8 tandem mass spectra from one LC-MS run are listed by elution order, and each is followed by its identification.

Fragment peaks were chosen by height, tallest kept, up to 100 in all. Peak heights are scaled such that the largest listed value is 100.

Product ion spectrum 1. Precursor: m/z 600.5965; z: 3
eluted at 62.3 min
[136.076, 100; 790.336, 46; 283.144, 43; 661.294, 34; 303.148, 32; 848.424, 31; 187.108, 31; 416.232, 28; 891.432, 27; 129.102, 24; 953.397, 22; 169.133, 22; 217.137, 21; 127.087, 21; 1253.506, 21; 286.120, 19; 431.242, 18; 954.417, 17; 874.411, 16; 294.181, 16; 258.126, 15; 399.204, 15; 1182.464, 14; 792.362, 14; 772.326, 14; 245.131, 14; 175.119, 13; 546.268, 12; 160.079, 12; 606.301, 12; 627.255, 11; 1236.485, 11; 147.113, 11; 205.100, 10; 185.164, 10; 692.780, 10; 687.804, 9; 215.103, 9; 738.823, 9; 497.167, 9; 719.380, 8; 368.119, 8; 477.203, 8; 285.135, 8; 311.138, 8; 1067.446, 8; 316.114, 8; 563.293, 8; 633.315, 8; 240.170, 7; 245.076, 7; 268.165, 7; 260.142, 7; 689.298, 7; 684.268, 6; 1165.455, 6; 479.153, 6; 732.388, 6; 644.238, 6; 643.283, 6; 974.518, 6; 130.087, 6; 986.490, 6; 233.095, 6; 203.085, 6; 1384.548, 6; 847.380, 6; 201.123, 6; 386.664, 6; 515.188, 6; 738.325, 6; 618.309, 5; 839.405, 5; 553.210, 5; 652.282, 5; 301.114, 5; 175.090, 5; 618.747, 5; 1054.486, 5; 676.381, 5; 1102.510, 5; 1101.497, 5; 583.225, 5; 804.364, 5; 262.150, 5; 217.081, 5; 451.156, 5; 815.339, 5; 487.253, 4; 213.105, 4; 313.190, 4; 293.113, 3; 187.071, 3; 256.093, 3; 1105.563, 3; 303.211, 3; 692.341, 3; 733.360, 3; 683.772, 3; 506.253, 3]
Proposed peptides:
#1 (carb)-MKLMADNYEDDHFK | 0.99
Mods: carbamylation on the N-terminus; Protein: ELKS/Rab6-interacting/CAST family member 1 (ERC1, Q8IUD2); Location: 980-993; Protein's organism: Homo sapiens; Residues whose order the peaks leave open: M1-K2
Peak labels:
129.102  y1-18
130.087  y1-17
136.076  immonium Y
147.113  y1
175.090  internal-MA-28
187.071  internal-AD
203.085  internal-MA
217.081  internal-ED-28
217.137  internal-LM-28
245.076  internal-ED
245.131  internal-LM
285.135  b2-18
286.120  b2-17
293.113  internal-YE
294.181  y2
301.114  internal-ADN
303.148  b2
368.119  internal-DDH
386.664  y6-18^2+
399.204  b3-17
416.232  b3
431.242  y3
477.203  y7^2+
515.188  internal-DDHF
546.268  y4
583.225  y9-17^2+
618.309  b5
627.255  y10^2+
643.283  y5-18
661.294  y5
683.772  y11-18^2+
684.268  y11-17^2+
692.780  y11^2+
772.326  y6-18
790.336  y6
804.364  y13-18^2+
847.380  b7
953.397  y7
1067.446  y8
1182.464  y9
1253.506  y10
1384.548  y11

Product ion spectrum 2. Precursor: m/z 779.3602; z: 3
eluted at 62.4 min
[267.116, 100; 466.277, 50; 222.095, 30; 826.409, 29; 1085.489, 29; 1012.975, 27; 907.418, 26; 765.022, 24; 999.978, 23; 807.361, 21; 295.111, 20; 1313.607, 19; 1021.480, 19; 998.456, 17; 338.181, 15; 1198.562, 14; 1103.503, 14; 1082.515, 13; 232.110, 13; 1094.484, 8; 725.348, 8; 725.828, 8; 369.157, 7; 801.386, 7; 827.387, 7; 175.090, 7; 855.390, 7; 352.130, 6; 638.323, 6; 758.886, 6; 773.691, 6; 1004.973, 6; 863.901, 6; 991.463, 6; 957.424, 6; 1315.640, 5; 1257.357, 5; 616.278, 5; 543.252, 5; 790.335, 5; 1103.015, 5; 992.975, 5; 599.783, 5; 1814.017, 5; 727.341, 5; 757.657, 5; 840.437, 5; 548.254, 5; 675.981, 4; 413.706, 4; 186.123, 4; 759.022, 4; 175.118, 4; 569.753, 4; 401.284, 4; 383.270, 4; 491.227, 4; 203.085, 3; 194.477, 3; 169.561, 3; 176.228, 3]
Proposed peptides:
#1 MYGK(carb)SLYHDISGDTSGDYRK | 0.85
#2 (carb)-MYGKSLYHDISGDTSGDYRK | 0.10
The doubt is over which residue is modified.
Mods: carbamylation on K4; Protein: Annexin A11 (ANXA11, P50995); Location: 476-495; Protein's organism: Homo sapiens; Residues whose order the peaks leave open: G12-D13, G16-D17, Y18-K20
Peak labels (first sequence):
267.116  a2
295.111  b2
352.130  b3
413.706  y7^2+
466.277  y3
491.227  y9-17^2+
543.252  y10^2+
569.753  b9^2+
599.783  y11^2+
638.323  y5
725.348  y6
725.828  y13^2+
773.691  p-17^3+
807.361  y14^2+
826.409  y7
855.390  y15-17^2+
863.901  y15^2+
907.418  y16^2+
992.975  y17^2+
998.456  y9
1012.975  y18-17^2+
1021.480  y18^2+
1085.489  y10
1094.484  y19-17^2+
1103.015  y19^2+
1198.562  y11
1313.607  y12

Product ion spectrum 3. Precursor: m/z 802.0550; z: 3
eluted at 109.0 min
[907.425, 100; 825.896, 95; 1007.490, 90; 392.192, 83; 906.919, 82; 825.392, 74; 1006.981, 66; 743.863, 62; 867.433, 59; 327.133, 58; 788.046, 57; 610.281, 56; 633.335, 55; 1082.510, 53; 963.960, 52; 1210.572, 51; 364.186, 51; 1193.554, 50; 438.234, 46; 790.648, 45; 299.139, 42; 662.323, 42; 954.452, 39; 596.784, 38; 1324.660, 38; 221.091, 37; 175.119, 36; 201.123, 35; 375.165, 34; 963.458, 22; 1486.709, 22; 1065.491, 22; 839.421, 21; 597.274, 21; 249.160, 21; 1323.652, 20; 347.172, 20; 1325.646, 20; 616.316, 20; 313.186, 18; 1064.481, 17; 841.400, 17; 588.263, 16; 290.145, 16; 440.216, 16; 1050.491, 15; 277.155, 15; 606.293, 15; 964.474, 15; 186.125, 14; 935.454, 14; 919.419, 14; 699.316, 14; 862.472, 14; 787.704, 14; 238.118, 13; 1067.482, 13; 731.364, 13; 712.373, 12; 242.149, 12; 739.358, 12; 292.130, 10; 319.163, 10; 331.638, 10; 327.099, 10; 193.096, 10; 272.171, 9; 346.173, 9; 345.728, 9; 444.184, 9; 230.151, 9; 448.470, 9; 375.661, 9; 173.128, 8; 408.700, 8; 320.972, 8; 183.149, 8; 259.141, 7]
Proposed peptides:
#1 (carb)-YGKSLYYYIQQDTKGDYQK | 0.95
Mods: carbamylation on the N-terminus; Residues whose order the peaks leave open: Y1-K3, T13-K14, G15-D16, Q18-K19
Peak labels:
346.173  internal-SLY-18
364.186  internal-SLY
375.165  b3-17
392.192  b3
438.234  y3
440.216  internal-LYY
596.784  y10-18^2+
597.274  y10-17^2+
610.281  y5
662.323  y11^2+
743.863  y12^2+
825.392  y13^2+
825.896  y13^2+ 13C
839.421  y7
906.919  y14^2+
907.425  y14^2+ 13C
954.452  y8
963.458  y15^2+
1006.981  y16^2+
1007.490  y16^2+ 13C
1064.481  b8-17
1065.491  b17^2+
1082.510  y9
1210.572  y10
1323.652  y11
1486.709  y12

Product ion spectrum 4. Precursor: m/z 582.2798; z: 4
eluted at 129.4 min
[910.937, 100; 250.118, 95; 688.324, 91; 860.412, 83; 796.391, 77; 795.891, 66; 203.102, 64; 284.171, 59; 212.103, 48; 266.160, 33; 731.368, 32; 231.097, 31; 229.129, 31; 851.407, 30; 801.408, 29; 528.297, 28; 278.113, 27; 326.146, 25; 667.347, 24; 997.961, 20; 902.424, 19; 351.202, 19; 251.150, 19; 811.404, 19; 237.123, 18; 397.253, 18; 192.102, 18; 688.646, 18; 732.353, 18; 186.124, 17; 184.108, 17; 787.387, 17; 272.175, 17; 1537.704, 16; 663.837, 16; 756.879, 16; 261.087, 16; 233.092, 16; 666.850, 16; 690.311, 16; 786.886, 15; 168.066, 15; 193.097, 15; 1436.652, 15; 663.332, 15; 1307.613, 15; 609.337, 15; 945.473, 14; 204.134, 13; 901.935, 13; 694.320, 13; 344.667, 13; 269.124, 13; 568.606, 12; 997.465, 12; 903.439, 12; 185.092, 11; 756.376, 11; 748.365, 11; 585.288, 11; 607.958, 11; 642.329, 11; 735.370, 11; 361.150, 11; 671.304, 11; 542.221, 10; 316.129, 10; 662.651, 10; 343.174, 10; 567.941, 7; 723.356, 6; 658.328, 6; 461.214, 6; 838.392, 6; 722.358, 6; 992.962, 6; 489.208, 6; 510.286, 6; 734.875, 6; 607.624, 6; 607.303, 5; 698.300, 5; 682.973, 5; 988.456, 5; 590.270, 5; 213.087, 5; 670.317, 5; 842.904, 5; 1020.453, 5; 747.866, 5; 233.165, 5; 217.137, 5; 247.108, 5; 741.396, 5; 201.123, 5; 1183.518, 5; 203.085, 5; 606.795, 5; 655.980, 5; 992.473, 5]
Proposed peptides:
#1 (carb)-GKNYTEEEDRFLIC(cam)MLHK | 0.99
Mods: carbamylation on the N-terminus and carbamidomethylation on C14; Residues whose order the peaks leave open: G1-K2, R10-L12, H17-K18
Peak labels:
203.102  internal-TE-28
212.103  b2-17
213.087  internal-TE-18
229.129  b2
231.097  internal-TE
250.118  internal-NY-28
251.150  internal-LH
266.160  y2-18
278.113  internal-NY
284.171  y2
326.146  b3-17
343.174  b3
344.667  y5^2+
397.253  y3
489.208  b4-17
510.286  y4-18
528.297  y4
542.221  internal-C(cam)MLH
607.624  y14^3+
607.958  y14^3+ 13C
609.337  y9^2+
658.328  y10-17^2+
666.850  y10^2+
667.347  y10^2+ 13C
671.304  y5-17
688.324  y5
698.300  b11-17^2+
722.358  y11-18^2+
731.368  y11^2+
786.886  y12-18^2+
787.387  y12-17^2+
795.891  y12^2+
796.391  y12^2+ 13C
801.408  y6
851.407  y13-18^2+
860.412  y13^2+
901.935  y14-18^2+
902.424  y14-17^2+
910.937  y14^2+
992.473  y15^2+

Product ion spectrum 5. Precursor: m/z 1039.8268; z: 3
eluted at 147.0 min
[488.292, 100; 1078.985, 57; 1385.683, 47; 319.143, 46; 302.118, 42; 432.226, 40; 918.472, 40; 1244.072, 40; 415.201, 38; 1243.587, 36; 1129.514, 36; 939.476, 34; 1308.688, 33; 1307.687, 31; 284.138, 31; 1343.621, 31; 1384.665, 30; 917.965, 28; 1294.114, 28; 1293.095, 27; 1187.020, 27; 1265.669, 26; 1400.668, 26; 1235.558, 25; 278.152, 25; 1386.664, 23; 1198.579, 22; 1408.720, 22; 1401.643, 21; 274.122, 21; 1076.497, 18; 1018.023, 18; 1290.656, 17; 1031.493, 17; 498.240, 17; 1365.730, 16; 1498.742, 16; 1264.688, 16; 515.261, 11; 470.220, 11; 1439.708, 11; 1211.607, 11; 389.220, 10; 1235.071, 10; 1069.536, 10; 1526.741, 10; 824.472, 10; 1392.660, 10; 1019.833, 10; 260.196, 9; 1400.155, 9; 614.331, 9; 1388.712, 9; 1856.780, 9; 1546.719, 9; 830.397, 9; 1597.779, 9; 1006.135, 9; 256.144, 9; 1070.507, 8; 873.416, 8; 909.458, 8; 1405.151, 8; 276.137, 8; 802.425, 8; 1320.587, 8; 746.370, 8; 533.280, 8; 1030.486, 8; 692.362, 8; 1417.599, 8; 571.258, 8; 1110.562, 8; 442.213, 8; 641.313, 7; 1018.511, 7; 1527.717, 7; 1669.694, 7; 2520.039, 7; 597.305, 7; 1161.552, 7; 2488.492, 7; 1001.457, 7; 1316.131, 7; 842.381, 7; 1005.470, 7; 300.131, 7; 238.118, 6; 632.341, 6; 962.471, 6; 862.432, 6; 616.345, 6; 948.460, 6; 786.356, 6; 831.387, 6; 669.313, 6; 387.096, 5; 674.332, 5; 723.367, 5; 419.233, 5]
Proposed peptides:
#1 (carb)-M(ox)KLTVIDTPGFGDHINNENC(cam)WQPIMK | 0.99
Mods: carbamylation on the N-terminus, oxidation on M1 and carbamidomethylation on C20; Protein: Septin-9 (SEPTIN9, Q9UHD8); Location: 356-381; Protein's organism: Homo sapiens; Residues whose order the peaks leave open: M1-K2, P9-D13, I15-E18, N19-C20, P23-I24, M25-K26
Peak labels:
278.152  y2
302.118  b2-17
319.143  b2
415.201  b3-17
432.226  b3
488.292  y4
515.261  b4-18
533.280  b4
614.331  b5-18
616.345  y5
632.341  b5
802.425  y6
842.381  y13^2+
948.460  b17-17^2+
1076.497  y8
1078.985  y18^2+
1129.514  y19^2+
1187.020  y20^2+
1293.095  y22^2+
1343.621  y23^2+
1400.155  y24^2+
1400.668  y24^2+ 13C
1546.719  y12

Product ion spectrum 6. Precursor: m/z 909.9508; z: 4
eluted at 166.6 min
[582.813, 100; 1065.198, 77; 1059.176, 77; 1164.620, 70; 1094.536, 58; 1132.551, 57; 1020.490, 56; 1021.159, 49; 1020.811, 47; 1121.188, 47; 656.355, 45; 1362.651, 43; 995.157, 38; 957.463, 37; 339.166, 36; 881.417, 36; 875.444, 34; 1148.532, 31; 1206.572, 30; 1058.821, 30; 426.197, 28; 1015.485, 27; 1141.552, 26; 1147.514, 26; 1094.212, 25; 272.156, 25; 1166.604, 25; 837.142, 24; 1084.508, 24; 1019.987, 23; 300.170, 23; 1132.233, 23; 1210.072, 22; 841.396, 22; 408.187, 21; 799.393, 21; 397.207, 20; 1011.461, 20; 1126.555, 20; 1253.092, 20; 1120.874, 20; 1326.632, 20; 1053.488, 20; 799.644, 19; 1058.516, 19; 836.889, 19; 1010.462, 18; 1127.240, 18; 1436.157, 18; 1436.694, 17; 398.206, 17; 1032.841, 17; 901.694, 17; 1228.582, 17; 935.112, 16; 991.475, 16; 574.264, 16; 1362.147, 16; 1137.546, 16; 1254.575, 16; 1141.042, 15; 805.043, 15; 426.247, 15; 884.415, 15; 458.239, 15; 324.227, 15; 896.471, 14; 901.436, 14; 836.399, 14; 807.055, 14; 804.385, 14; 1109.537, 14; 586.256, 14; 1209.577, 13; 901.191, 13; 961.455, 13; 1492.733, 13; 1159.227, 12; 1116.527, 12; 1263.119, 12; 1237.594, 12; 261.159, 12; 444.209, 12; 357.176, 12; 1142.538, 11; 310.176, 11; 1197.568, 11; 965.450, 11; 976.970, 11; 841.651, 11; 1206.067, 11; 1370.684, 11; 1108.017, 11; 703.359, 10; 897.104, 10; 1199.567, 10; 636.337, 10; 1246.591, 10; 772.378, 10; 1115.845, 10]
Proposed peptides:
#1 ELNSPILFAFSHLESSDGEAGRDPPAKDVMPGPR | 0.99
Mods: none; Protein: Adhesion G protein-coupled receptor E5 (ADGRE5, P48960); Location: 457-490; Protein's organism: Homo sapiens; Residues whose order the peaks leave open: E1-L2, S15-D17, G18-D23, P24-D28, V29-M30, P31-R34
Peak labels:
324.227  internal-PIL
339.166  b3-18
357.176  b3
426.197  b4-18
426.247  y4
444.209  b4
582.813  y11^2+
636.337  b6-18
656.355  y6
875.444  y17^2+
957.463  y27^3+
995.157  y28^3+
1011.461  y20-17^2+
1019.987  y20^2+
1032.841  y29^3+
1065.198  y30^3+
1084.508  y21^2+
1094.212  y31^3+
1132.233  y32^3+
1132.551  y22-17^2+
1141.042  y22^2+
1141.552  y22^2+ 13C
1164.620  y11
1209.577  y23^2+
1210.072  y23^2+ 13C
1228.582  b23-17^2+
1253.092  y24^2+
1326.632  y25^2+
1362.147  y26^2+
1362.651  y26^2+ 13C
Probable second peptide in the scan: SALWDSGLDYLHGTGHGVGSFLNVHEGPC(cam)GISYK, 4+, precursor 908.43. Ions: y2 310.176, y3 397.207, b4 458.239, y8 881.417, y9 1010.462, y10 1147.514, y11 1246.591

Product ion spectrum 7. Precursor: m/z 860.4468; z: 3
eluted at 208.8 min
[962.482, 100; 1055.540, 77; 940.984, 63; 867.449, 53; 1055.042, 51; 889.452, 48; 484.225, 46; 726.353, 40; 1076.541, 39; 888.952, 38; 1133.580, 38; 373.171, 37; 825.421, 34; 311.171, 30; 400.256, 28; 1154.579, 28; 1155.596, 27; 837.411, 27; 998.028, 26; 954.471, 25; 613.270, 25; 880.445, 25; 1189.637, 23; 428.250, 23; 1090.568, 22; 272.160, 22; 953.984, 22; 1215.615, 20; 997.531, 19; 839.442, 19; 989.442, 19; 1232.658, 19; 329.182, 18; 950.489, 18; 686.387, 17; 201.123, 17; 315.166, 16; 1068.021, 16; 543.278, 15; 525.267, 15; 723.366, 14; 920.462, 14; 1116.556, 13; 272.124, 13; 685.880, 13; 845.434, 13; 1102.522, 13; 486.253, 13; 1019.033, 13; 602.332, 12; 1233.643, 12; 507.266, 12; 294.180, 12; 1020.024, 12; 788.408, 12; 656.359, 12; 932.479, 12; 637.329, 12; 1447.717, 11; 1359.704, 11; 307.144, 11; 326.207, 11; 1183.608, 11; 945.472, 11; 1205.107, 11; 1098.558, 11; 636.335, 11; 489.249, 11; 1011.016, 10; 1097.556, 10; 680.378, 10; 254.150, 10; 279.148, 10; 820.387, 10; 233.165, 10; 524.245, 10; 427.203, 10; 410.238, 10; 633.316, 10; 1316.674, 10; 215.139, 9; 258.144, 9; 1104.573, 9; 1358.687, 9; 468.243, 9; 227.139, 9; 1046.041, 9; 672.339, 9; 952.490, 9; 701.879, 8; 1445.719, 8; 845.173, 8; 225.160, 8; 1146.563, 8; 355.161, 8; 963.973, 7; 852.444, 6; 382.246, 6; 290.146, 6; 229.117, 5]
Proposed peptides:
#1 GITGVDLFGTTDAVVK(carb)HVLEGHDR | 0.98
Mods: carbamylation on K16; Protein: Coatomer subunit alpha (COPA, P53621); Location: 183-206; Protein's organism: Homo sapiens; Residues whose order the peaks leave open: G1-I2, G9-D12, A13-V14, D23-R24
Peak labels:
254.150  b3-18
258.144  internal-TGV
272.124  internal-GVD
272.160  b3
290.146  y2
311.171  b4-18
329.182  b4
373.171  internal-TGVD
400.256  a5
410.238  b5-18
427.203  y3
428.250  b5
484.225  y4
525.267  b6-18
543.278  b6
613.270  y5
656.359  b7
701.879  y12^2+
726.353  y6
825.421  y7
880.445  y16-17^2+
888.952  y16^2+
889.452  y16^2+ 13C
953.984  y17-17^2+
962.482  y8
1019.033  y18^2+
1068.021  y19-17^2+
1076.541  y19^2+
1116.556  y9-17
1133.580  y9
1154.579  y21^2+
1205.107  y22^2+
1215.615  y10-17
1232.658  y10

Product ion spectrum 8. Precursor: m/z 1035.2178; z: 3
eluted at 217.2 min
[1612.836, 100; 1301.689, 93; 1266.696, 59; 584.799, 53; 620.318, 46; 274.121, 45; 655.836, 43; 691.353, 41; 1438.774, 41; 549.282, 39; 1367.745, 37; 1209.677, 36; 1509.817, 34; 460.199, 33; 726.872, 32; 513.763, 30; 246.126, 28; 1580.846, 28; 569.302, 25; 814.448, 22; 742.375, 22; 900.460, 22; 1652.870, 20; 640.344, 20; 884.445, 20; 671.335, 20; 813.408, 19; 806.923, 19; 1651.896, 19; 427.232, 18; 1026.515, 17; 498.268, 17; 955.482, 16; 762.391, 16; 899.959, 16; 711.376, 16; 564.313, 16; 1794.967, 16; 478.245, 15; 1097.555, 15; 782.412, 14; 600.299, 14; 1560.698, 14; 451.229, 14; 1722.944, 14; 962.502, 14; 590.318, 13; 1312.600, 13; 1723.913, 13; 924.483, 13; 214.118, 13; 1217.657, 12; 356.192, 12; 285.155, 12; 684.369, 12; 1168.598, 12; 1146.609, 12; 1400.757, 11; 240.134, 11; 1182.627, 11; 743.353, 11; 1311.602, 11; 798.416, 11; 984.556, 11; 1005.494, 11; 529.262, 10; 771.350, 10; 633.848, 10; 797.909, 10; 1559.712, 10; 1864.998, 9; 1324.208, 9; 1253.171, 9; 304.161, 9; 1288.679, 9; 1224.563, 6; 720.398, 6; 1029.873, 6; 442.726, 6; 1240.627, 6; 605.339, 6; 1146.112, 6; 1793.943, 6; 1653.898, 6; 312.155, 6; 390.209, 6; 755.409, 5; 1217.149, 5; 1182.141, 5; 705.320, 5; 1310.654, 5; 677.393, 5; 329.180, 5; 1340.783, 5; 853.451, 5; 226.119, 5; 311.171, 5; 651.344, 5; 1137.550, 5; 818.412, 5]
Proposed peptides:
#1 KEEAAAAAAAAAAAAAAAAAAATGPQGLHLLFER | 0.95
Mods: none; Protein: Probable fibrosin-1 (FBRS, Q9HAH7); Location: 308-341; Protein's organism: Homo sapiens; Residues whose order the peaks leave open: K1-A5, P25-Q26, G27-L28, E33-R34
Peak labels:
214.118  internal-AAA
226.119  y3^2+
240.134  b2-18
285.155  internal-AAAA
304.161  y2
442.726  b10^2+
451.229  y3
478.245  b11^2+
513.763  b12^2+
529.262  b5
549.282  b13^2+
564.313  y4
584.799  b14^2+
600.299  b6
605.339  y10^2+
620.318  b15^2+
633.848  y11^2+
655.836  b16^2+
671.335  b7
677.393  y5
684.369  y12^2+
691.353  b17^2+
711.376  y13-17^2+
726.872  b18^2+
742.375  b8
755.409  y14^2+
762.391  b19^2+
782.412  y15-17^2+
797.909  b20^2+
798.416  b20^2+ 13C
813.408  b9
814.448  y6
853.451  y17-17^2+
884.445  b10
924.483  y19-17^2+
955.482  b11
984.556  y8
1026.515  b12
1097.555  b13
1146.112  y25^2+
1146.609  y25^2+ 13C
1168.598  b14
1209.677  y10
1217.149  y27^2+
1217.657  y27^2+ 13C
1266.696  y11
1310.654  b16
1367.745  y12
1400.757  b32^2+
1438.774  y13
1509.817  y14
1580.846  y15
1651.896  y16
1722.944  y17
1793.943  y18
1864.998  y19

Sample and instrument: The sample was sourced from Homo sapiens. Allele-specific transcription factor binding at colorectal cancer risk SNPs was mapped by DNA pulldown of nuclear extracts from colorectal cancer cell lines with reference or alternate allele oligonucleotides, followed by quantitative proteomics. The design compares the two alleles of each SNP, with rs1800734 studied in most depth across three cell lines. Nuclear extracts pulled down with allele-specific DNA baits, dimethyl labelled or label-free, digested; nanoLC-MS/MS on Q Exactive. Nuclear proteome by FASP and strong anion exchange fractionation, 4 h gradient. Conditions of this sample: strain: LoVo. Digestion was done with trypsin. Fragmentation by HCD.